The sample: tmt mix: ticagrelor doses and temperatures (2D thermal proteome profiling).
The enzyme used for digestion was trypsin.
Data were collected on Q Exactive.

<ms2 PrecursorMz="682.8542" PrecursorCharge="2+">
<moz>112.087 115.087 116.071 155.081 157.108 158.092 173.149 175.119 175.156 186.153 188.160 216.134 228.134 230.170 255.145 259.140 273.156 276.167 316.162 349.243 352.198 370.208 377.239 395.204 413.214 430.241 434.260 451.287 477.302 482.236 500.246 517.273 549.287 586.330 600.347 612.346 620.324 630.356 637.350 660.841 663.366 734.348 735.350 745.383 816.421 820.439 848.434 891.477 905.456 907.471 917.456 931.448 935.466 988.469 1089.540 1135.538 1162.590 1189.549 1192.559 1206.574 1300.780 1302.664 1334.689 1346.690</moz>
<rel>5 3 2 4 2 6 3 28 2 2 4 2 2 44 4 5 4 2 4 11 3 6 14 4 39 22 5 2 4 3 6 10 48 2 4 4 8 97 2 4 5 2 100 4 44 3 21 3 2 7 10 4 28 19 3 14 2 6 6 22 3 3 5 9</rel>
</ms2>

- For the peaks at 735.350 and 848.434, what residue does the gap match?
  The gap amounts to 113.084; the matching residue is leucine or isoleucine (L/I) at residue mass 113.084.

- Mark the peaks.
  y1 at 175.12, y2 at 276.17, y4 at 430.24, y5 at 517.27, y5(2+) at 259.14, y6 at 630.36, y7 at 745.38, y8 at 816.42, y9 at 931.45, y10 at 988.47, b1 at 377.24, b2 at 434.26, b3 at 549.29, b4 at 620.32, b5 at 735.35, b6 at 848.43, b7 at 935.47, b9 at 1089.54, y1-18 at 157.11, y1-17 at 158.09, y3-17 at 316.16, y4-17 at 413.21, y5-17 at 500.25, y6-18 at 612.35, b7-18 at 917.46, a1 at 349.24, a6 at 820.44, a7 at 907.47, internal PG at 155.08, immonium R-17 at 112.09, whole tag at 230.17

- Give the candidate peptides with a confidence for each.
    (tmt)-FGDADISPGTR (99%)

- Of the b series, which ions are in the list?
  b1, b2, b3, b4, b5, b6, b7 and b9.

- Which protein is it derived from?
  Lactoylglutathione lyase (AS572_00660, A0AAP7YWL3), residues 39 to 49; number of other genes with the same peptide: 12.

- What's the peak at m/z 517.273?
  The ion at m/z 517.273 is y5, corresponding to the last 5 residues (SPGTR), charge 1+.

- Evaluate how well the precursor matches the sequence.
  +0.3 ppm, based on a calculated m/z of 682.8540.